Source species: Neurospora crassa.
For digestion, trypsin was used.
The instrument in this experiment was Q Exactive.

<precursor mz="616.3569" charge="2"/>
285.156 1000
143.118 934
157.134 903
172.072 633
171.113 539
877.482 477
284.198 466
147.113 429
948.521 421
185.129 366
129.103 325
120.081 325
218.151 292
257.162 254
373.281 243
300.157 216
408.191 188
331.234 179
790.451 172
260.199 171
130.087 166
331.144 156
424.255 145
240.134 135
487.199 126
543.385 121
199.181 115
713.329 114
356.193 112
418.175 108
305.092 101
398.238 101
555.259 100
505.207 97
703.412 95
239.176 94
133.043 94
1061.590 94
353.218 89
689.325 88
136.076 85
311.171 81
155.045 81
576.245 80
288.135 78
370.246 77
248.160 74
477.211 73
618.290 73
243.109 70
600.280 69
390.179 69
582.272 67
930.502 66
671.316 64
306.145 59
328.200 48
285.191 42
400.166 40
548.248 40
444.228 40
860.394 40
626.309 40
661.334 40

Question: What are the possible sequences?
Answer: {"GIIASSC(+57.02)GLLLK": "99%"}

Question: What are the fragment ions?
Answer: 129.103 is y1-H2O | 130.087 is y1-NH3 | 133.043 is imm(C(cam)) | 143.118 is a2 | 147.113 is y1 | 171.113 is b2 | 260.199 is y2 | 284.198 is b3 | 305.092 is internal SC(+57.02)G | 331.144 is internal C(+57.02)GL | 373.281 is y3 | 418.175 is internal SC(+57.02)GL | 424.255 is b5-H2O | 444.228 is internal C(+57.02)GLL | 543.385 is y5 | 661.334 is a7 | 671.316 is b7-H2O | 689.325 is b7 | 703.412 is y6 | 790.451 is y7 | 877.482 is y8 | 930.502 is y9-H2O | 948.521 is y9 | 1061.590 is y10

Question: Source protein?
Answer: CTP synthase (pyr-7, Q7RZV2), residues 17 to 28.